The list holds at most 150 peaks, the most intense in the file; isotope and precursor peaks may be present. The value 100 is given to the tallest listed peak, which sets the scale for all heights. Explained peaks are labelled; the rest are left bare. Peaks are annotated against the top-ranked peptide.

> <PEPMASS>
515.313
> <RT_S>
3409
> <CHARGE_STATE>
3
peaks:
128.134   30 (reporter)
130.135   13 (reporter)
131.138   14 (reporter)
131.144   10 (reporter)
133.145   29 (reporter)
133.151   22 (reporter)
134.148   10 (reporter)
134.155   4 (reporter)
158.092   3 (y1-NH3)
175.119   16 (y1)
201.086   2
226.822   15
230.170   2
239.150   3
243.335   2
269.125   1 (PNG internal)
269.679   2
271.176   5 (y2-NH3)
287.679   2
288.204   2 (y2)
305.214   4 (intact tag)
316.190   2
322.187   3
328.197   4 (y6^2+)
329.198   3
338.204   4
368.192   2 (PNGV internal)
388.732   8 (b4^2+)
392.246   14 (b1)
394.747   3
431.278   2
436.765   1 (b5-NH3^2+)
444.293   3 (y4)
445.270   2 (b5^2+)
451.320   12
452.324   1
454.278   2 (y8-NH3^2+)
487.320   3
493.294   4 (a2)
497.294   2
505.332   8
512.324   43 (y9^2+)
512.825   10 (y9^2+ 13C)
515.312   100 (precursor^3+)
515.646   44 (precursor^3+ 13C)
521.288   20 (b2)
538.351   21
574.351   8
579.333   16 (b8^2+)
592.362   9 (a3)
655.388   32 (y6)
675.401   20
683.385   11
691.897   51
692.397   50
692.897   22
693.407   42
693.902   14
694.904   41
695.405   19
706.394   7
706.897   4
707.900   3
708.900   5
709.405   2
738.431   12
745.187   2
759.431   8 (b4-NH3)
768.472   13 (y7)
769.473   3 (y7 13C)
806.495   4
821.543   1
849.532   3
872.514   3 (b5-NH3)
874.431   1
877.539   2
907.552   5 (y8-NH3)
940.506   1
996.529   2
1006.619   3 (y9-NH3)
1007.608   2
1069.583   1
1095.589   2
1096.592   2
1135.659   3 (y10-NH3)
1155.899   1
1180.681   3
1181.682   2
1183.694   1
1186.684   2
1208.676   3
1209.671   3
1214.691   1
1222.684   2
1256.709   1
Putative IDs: {"[TMTpro]-SEVRLPNGVLR": "99%"}
Mods: a TMTpro tag on the N-terminus | Elemental formula: C61[13C]7H119N19[15N]2O19 | Calculated mass: 1542.9167 Da | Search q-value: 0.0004 | Precursor neutral mass: 1542.917 Da

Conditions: Enzyme used for proteolysis: trypsin. Acquisition instrument: Orbitrap Fusion Lumos.